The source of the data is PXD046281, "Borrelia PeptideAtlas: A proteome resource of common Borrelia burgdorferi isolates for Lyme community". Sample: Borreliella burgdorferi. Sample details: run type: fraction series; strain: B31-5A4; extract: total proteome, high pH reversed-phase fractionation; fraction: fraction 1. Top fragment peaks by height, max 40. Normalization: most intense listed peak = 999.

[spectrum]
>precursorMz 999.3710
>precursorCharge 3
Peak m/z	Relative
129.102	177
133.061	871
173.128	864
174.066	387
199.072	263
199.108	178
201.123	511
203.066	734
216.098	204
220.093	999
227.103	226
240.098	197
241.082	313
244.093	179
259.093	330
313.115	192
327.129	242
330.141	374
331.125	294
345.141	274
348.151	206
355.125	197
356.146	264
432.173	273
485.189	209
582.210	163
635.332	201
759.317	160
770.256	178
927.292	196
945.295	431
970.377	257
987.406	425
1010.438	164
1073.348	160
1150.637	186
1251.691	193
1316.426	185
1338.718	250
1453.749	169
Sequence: no reliable match
Measured neutral mass: 2995.091 Da